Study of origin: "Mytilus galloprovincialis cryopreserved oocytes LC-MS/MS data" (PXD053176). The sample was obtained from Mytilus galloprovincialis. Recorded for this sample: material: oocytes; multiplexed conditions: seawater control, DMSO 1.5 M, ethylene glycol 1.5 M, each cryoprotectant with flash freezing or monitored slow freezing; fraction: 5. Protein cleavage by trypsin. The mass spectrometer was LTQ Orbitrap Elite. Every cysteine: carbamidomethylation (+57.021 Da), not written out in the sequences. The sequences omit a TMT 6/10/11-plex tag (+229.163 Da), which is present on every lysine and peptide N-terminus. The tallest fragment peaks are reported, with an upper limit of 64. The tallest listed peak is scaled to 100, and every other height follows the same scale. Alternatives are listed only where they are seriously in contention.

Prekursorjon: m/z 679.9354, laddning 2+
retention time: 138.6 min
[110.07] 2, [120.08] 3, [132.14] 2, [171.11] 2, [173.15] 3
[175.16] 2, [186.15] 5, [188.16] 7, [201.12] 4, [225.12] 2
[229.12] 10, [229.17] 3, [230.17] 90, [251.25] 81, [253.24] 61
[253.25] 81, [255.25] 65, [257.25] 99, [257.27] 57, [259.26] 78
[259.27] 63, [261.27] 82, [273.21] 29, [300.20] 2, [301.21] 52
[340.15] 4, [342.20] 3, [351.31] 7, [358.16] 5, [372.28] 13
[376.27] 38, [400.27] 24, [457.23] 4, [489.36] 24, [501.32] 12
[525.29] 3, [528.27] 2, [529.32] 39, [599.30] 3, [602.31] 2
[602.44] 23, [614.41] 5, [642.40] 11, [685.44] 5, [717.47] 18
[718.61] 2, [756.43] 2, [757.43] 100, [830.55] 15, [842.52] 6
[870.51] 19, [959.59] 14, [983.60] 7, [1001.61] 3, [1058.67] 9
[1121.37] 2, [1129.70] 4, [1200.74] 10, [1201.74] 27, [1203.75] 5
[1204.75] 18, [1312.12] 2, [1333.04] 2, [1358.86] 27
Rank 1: AVELDILK
P(correct): 0.99
Error: -1.8 ppm
Bonds covered: 7 of 7
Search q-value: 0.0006
Protein match: Serine/threonine-protein phosphatase 2A regulatory subunit A (MGAL_10B028679, A0A8B6HB25)
Protein positions: 196-203
Species: Mytilus galloprovincialis
Observed mass: 1357.856 Da
Order not shown by the fragments: none
Peak assignments:
[110.07] 2 (unassigned), [120.08] 3 (unassigned), [132.14] 2 (unassigned), [171.11] 2 (unassigned), [173.15] 3 (unassigned)
[175.16] 2 (unassigned), [186.15] 5 (unassigned), [188.16] 7 (unassigned), [201.12] 4 (unassigned), [225.12] 2 (unassigned)
[229.12] 10 (unassigned), [229.17] 3 (unassigned), [230.17] 90 (whole tag), [251.25] 81 (unassigned), [253.24] 61 (unassigned)
[253.25] 81 (unassigned), [255.25] 65 (unassigned), [257.25] 99 (unassigned), [257.27] 57 (unassigned), [259.26] 78 (unassigned)
[259.27] 63 (unassigned), [261.27] 82 (unassigned), [273.21] 29 (a1), [300.20] 2 (unassigned), [301.21] 52 (b1)
[340.15] 4 (ELD-H2O internal), [342.20] 3 (VEL internal), [351.31] 7 (unassigned), [358.16] 5 (ELD internal), [372.28] 13 (a2)
[376.27] 38 (y1), [400.27] 24 (b2), [457.23] 4 (VELD internal), [489.36] 24 (y2), [501.32] 12 (a3)
[525.29] 3 (unassigned), [528.27] 2 (unassigned), [529.32] 39 (b3), [599.30] 3 (unassigned), [602.31] 2 (unassigned)
[602.44] 23 (y3), [614.41] 5 (a4), [642.40] 11 (b4), [685.44] 5 (unassigned), [717.47] 18 (y4)
[718.61] 2 (unassigned), [756.43] 2 (unassigned), [757.43] 100 (b5), [830.55] 15 (y5), [842.52] 6 (a6)
[870.51] 19 (b6), [959.59] 14 (y6), [983.60] 7 (b7), [1001.61] 3 (unassigned), [1058.67] 9 (y7)
[1121.37] 2 (unassigned), [1129.70] 4 (unassigned), [1200.74] 10 (unassigned), [1201.74] 27 (unassigned), [1203.75] 5 (unassigned)
[1204.75] 18 (unassigned), [1312.12] 2 (unassigned), [1333.04] 2 (unassigned), [1358.86] 27 (prec)